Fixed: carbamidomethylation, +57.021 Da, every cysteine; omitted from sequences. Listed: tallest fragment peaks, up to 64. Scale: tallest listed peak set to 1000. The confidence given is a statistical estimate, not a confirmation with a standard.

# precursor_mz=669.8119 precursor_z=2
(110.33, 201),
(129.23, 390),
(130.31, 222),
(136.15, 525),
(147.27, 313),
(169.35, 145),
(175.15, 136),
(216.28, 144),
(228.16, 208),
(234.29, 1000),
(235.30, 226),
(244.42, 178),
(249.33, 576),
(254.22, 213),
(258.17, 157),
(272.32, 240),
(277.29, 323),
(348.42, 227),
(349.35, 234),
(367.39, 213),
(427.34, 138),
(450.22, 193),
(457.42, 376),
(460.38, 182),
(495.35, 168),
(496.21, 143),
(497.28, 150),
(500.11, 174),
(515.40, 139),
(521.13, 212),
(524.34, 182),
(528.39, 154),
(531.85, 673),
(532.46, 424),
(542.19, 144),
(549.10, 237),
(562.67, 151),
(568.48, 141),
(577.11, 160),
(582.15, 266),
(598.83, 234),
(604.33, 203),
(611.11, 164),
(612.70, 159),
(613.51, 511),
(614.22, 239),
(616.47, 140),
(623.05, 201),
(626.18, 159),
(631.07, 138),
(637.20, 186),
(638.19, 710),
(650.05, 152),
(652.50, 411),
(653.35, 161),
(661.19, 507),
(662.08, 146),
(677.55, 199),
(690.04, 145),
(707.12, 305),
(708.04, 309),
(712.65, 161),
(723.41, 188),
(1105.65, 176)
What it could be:
  IYAM[Oxidation]HWATDSK, 99%
PTMs: oxidation on M4; Monoisotopic mass: 1337.6074 Da; Bond coverage: 8 of 10; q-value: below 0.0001; Protein's organism: Mus musculus; Observed mass: 1337.609 Da; Order not fixed by the main ion series: H5-A7
Labelled peaks: 147.27 is y1 +K, 234.29 is y2 +S, 349.35 is y3 +D, 450.22 is y4 +T, 531.85 is y9++, 613.51 is y10++ +Y, 277.29 is b2 +IY, 348.42 is b3 +A, 495.35 is b4 +M[Oxidation], 1105.65 is b9, 129.23 is y1-H2O, 216.28 is y2-H2O, 249.33 is a2, 661.19 is p-H2O++, 110.33 is imm(H), 136.15 is imm(Y)

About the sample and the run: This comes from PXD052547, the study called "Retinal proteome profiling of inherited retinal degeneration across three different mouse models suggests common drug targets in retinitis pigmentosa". Sample organism: Mus musculus. Conditions of this sample: material: retina; genotype: RhoP23H/WT heterozygous; health: retinitis pigmentosa model (autosomal dominant). Proteins were cut into peptides with trypsin. Fragment spectra were generated by HCD and measured on Orbitrap Fusion Lumos. Fragment masses are of low resolution, good to about 0.5 m/z.